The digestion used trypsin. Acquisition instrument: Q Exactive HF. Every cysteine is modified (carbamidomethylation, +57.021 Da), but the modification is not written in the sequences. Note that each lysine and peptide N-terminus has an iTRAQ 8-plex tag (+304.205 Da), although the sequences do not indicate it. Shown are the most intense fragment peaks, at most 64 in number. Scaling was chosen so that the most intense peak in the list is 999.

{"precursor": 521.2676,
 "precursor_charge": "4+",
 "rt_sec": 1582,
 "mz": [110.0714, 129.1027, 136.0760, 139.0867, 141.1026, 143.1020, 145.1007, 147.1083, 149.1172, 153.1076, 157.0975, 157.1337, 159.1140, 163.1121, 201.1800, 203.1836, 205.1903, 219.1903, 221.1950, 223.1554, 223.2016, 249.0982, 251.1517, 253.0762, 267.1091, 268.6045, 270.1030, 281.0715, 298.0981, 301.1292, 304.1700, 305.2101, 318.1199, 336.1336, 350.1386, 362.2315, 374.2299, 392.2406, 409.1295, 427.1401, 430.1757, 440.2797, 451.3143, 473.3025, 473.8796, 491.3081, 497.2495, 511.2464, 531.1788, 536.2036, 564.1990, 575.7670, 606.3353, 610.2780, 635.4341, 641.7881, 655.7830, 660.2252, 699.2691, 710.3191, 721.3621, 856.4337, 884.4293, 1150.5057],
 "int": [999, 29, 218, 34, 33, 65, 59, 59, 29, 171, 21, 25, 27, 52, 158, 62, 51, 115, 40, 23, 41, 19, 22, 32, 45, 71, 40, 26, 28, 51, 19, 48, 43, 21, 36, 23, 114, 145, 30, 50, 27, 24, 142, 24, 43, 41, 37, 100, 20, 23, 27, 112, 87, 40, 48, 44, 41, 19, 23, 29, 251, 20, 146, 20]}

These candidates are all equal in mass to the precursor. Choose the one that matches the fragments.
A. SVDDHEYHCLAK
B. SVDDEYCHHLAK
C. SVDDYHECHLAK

C fits best. Matched b and y ion counts: 7 for A, 7 for B and 10 for C.

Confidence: almost certain
Ions assigned:
- y1, 451.31
- y3, 635.43
- b1, 392.24
- b2, 491.31
- b3, 606.34
- b4, 721.36
- b5, 884.43
- b6^2+, 511.25
- b7, 1150.51
- b7^2+, 575.77
- b8^2+, 655.78
- b2-H2O, 473.30
- a5, 856.43
- internal HE-H2O, 249.10
- internal HE, 267.11
- internal YH, 301.13
- internal DDYH, 531.18
- imm. H, 110.07
- imm. Y, 136.08
- whole tag, 305.21